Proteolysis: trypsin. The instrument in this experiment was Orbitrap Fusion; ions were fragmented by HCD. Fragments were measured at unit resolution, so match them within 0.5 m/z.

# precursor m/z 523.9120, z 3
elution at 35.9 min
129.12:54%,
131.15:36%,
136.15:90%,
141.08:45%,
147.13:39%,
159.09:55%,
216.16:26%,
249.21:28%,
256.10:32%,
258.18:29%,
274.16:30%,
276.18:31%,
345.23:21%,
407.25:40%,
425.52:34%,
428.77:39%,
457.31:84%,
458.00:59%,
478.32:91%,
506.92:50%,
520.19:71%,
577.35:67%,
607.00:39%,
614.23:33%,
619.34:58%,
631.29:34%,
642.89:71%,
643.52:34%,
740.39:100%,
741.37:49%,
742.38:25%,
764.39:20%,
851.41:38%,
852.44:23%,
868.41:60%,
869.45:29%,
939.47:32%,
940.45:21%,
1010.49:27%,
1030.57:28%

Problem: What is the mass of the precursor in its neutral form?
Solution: Mass (neutral) 1568.714 Da, computed as (m/z − 1.00728) × 3.

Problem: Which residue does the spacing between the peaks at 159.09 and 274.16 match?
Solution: The gap is 115.07, which matches aspartate (D), residue mass 115.03.

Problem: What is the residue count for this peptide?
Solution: The peptide has 15 residues.

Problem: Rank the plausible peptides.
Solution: GTDASQAAQYVAMEK (near certain)

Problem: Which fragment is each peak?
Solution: 129.12 = y1-H2O, 131.15 = a2, 136.15 = imm. Y, 141.08 = b2-H2O, 147.13 = y1, 159.09 = b2, 256.10 = b3-H2O, 258.18 = y2-H2O, 274.16 = b3, 276.18 = y2, 345.23 = b4, 407.25 = y3, 478.32 = y4, 577.35 = y5, 631.29 = b7, 740.39 = y6, 741.37 = y6 isotope, 868.41 = y7, 869.45 = y7 isotope, 939.47 = y8, 940.45 = y8 isotope, 1010.49 = y9

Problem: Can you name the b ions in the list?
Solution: b2, b3, b4 and b7.

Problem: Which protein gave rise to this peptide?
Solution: Sickle tail protein (Skt, A2AQ25), residues 828 to 842; number of other genes with the same peptide: 1.

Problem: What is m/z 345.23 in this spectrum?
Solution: Ion b4 is the peak at m/z 345.23: the first 4 residues (GTDA), charge 1+.

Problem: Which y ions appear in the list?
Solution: y1, y2, y3, y4, y5, y6, y7, y8 and y9.